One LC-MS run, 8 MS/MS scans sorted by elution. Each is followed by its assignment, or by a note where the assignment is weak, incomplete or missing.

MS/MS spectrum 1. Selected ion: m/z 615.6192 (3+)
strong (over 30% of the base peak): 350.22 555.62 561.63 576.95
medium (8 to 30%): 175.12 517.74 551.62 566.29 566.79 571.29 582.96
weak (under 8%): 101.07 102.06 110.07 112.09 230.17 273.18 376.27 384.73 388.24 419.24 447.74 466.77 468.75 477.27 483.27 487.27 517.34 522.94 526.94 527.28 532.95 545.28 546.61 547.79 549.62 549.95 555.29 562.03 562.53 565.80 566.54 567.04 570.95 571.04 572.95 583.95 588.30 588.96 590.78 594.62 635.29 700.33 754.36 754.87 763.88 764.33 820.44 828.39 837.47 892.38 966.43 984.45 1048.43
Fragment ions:
* 175.12 = y1 +R
* 273.18 = y4(2+) +TLR
* 350.22 = y6(2+) +PG
* 635.29 = b3 +(tmt)-M(ox)EE
* 764.33 = b4 +E
* 892.38 = b5 +Q
* 384.73 = y7-98(2+)
* 571.29 = b3-64
* 700.33 = b4-64
* 828.39 = b5-64
* 1048.43 = b7-98
* 582.96 = prec-98(3+)
* 101.07 = immonium Q
* 102.06 = immonium E
* 112.09 = immonium R-17
* 230.17 = cleaved tag
Call: (tmt)-M(ox)EEEQSS(ph)PGTLRR
Estimated probability: 50%
Neutral mass: 1843.836 Da

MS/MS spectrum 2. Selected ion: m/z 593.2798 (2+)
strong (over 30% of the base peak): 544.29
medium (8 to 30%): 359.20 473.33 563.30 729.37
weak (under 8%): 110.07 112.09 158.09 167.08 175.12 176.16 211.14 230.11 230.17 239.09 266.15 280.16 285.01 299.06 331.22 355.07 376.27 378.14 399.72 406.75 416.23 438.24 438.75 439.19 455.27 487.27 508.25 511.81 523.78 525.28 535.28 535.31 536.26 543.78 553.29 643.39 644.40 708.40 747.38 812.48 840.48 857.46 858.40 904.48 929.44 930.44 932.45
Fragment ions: no ion series assigned
Call: no confident match
Neutral mass: 1184.545 Da

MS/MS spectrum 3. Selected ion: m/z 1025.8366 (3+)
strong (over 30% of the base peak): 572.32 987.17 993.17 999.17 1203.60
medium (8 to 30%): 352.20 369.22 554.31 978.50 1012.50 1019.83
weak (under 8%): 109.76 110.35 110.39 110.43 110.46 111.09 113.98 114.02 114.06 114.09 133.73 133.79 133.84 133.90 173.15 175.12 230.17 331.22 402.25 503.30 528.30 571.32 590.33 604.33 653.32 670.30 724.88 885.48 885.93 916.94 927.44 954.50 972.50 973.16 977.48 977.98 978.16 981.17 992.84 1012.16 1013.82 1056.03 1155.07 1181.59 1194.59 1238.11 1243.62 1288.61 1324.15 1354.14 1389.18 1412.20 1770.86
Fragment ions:
* 175.12 = y1 +R
* 369.22 = y3 +PP
* 885.48 = y9
* 972.50 = y10 +S
* 1243.62 = y13 +PSS
* 1770.86 = y20
* 885.93 = y20(2+)
* 1012.50 = y22(2+) +PR
* 1056.03 = y23(2+) +S
* 1155.07 = y25(2+) +PT
* 1203.60 = y26(2+) +P
* 331.22 = b1 +(tmt)-T
* 402.25 = b2 +A
* 503.30 = b3 +T
* 670.30 = b4 +S(ph)
* 653.32 = b10(2+)
* 916.94 = b17(2+)
* 1354.14 = b27(2+)
* 352.20 = y3-17
* 1194.59 = y26-18(2+)
* 1238.11 = y27-98(2+)
* 1324.15 = y29-98(2+)
* 572.32 = b4-98
* 954.50 = b8-98
* 1288.61 = b10-17
* 604.33 = b10-98(2+)
* 724.88 = b13-98(2+)
* 993.17 = prec-98(3+)
* 1019.83 = prec-18(3+)
* 230.17 = cleaved tag
Call: (tmt)-TATS(ph)PPTSPRPGSGTGAPSSSGSSTAIPPR
Estimated probability: 85%
Elemental formula: C122[13C]4H209N37[15N]O49P; Taxon: Danio rerio; Neutral mass: 3074.488 Da

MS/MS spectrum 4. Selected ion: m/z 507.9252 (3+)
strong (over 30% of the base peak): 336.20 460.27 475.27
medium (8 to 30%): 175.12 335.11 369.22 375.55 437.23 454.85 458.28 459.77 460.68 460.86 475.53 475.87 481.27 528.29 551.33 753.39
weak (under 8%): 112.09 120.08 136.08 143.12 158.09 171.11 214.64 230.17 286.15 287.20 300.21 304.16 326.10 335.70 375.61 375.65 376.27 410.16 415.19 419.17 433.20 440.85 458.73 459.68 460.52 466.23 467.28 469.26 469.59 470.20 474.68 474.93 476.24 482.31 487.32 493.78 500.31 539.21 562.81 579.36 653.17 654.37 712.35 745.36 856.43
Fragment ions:
* 175.12 = y1 +R
* 369.22 = y3 +PP
* 336.20 = b4(2+)
* 437.23 = b6(2+) +SD
* 493.78 = b7(2+) +L
* 158.09 = y1-17
* 551.33 = y5-98
* 753.39 = y7-98
* 654.37 = b4-17
* 856.43 = b6-17
* 528.29 = b8-98(2+)
* 475.27 = prec-98(3+)
* 143.12 = internal GL-28
* 171.11 = internal GL
* 112.09 = immonium R-17
* 230.17 = cleaved tag
Call: (tmt)-RGLDSDLS(ph)PPR
Estimated probability: 60%
Neutral mass: 1520.754 Da

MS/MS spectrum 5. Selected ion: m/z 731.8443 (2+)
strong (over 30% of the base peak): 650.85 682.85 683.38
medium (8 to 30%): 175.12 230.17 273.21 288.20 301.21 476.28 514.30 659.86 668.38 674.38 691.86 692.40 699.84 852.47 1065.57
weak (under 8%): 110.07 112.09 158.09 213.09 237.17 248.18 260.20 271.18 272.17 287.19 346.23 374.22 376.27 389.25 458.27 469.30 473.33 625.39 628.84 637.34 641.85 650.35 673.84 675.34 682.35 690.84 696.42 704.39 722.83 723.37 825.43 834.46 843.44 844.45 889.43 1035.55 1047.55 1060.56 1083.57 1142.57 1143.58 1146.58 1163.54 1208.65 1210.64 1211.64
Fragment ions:
* 175.12 = y1 +R
* 288.20 = y2 +L
* 389.25 = y3 +T
* 476.28 = y4 +S
* 704.39 = y6 +LD
* 287.19 = b1 +(tmt)-G
* 374.22 = b2 +S
* 158.09 = y1-17
* 271.18 = y2-17
* 458.27 = y4-18
* 844.45 = y8-98
* 889.43 = b7-98
* 346.23 = a2
* 682.85 = prec-98(2+)
* 699.84 = prec-64(2+)
* 722.83 = prec-18(2+)
* 112.09 = immonium R-17
* 230.17 = cleaved tag
Call: (tmt)-GSM(ox)AS(ph)LDSTLR
Estimated probability: 98%
Elemental formula: C53[13C]4H101N15[15N]O24PS; Taxon: Danio rerio; Neutral mass: 1461.674 Da

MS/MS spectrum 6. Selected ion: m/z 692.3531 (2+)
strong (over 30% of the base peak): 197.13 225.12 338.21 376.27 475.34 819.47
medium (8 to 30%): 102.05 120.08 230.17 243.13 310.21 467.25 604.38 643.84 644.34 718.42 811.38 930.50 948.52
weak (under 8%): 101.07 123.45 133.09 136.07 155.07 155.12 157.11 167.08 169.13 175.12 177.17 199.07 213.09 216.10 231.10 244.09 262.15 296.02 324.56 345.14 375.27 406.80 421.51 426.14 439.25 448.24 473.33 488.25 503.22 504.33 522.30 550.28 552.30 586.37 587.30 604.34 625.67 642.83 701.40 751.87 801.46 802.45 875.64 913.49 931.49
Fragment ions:
* 376.27 = y1 +K(tmt)
* 475.34 = y2 +V
* 604.38 = y3 +E
* 718.42 = y4 +N
* 819.47 = y5 +T
* 948.52 = y6 +E
* 586.37 = y3-18
* 701.40 = y4-17
* 801.46 = y5-18
* 802.45 = y5-17
* 930.50 = y6-18
* 931.49 = y6-17
* 522.30 = y7-18(2+)
* 225.12 = b2-98
* 338.21 = b3-98
* 467.25 = b4-98
* 811.38 = b7-98
* 213.09 = internal ET-18
* 216.10 = internal TN
* 231.10 = internal ET
* 243.13 = internal LE
* 244.09 = internal NE
* 345.14 = internal ETN
* 102.05 = immonium E
* 230.17 = cleaved tag
Call: (ac)-S(ph)LLETNEVK(tmt)
Estimated probability: 99%
Elemental formula: C54[13C]4H100N12[15N]O23P; Taxon: Danio rerio; Neutral mass: 1382.692 Da

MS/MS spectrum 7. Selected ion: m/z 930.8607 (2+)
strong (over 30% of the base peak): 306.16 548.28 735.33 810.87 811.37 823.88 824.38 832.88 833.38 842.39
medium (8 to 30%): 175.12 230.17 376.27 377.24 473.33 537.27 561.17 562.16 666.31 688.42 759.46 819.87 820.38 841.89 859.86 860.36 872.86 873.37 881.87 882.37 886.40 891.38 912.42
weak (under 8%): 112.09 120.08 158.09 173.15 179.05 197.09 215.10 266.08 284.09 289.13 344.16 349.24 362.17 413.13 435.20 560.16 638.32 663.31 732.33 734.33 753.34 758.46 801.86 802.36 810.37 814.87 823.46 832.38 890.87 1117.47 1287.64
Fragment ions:
* 175.12 = y1 +R
* 306.16 = y2 +M
* 435.20 = y3 +E
* 548.28 = y4 +L
* 663.31 = y5 +D
* 377.24 = b1 +(tmt)-F
* 537.27 = b2 +C(cam)
* 666.31 = b3 +E
* 158.09 = y1-17
* 289.13 = y2-17
* 732.33 = y6-98
* 833.38 = y7-98
* 735.33 = b4-98
* 832.38 = b5-98
* 349.24 = a1
* 638.32 = a3
* 881.87 = prec-98(2+)
* 112.09 = immonium R-17
* 120.08 = immonium F
* 230.17 = cleaved tag
* 882.37 = prec-98(2+) 13C
Call: (tmt)-FC(cam)ES(ph)PTS(ph)DLEMR
Estimated probability: 85%
Other candidates: (tmt)-FC(cam)ESPT(ph)S(ph)DLEMR (10%)
The doubt is over which residue is modified.
Elemental formula: C68[13C]4H116N17[15N]O31P2S2; Neutral mass: 1859.707 Da

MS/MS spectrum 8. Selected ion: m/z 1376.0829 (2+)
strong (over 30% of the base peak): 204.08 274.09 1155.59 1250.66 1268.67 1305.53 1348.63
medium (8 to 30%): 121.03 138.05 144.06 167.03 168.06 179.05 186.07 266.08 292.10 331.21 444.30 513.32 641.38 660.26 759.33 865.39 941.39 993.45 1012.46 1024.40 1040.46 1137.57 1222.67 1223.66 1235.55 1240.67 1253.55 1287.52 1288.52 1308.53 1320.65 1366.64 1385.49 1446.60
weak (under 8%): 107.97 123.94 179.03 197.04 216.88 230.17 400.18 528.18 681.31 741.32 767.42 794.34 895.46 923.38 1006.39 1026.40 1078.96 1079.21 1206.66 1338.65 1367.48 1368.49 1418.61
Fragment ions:
* 179.05 = y1 +C(cam)
* 266.08 = y2 +S
* 1024.40 = y9
* 1385.49 = y12 +PPS(ph)
* 331.21 = b1 +(tmt)-T
* 444.30 = b2 +L
* 1253.55 = b10
* 1366.64 = b11 +L
* 1006.39 = y9-18
* 1287.52 = y12-98
* 1367.48 = y12-18
* 513.32 = b3-98
* 641.38 = b4-98
* 865.39 = b6-18
* 993.45 = b7-18
* 1155.59 = b10-98
* 1235.55 = b10-18
* 1268.67 = b11-98
* 1348.63 = b11-18
* 1338.65 = a11
* 400.18 = internal PSNT
* 660.26 = internal PSNTME
* 230.17 = cleaved tag
* 1288.52 = y12-98 13C
* 1368.49 = y12-18 13C
Call: (tmt)-TLS(ph)QGSQGGQLPPS(ph)PSNTMEVSC(cam)
Estimated probability: 85%
Elemental formula: C103[13C]4H178N29[15N]O46P2S2; Taxon: Danio rerio; Neutral mass: 2750.151 Da

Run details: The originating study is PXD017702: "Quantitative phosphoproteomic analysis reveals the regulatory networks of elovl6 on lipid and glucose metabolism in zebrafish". Organism of origin: Danio rerio. Liver lysis in 8 M urea, trypsin digestion, TMT labelling and pooling, high-pH reverse-phase fractionation into 6 fractions, IMAC phosphopeptide enrichment; nanoLC (EASY-nLC 1000) Q Exactive Plus DDA, HCD. Recorded for this sample: material: liver; extract: IMAC phosphopeptide enrichment; tmt mix: wild type and elovl6 knockout livers. Digestion protease: trypsin. Acquisition: HCD on Q Exactive Plus.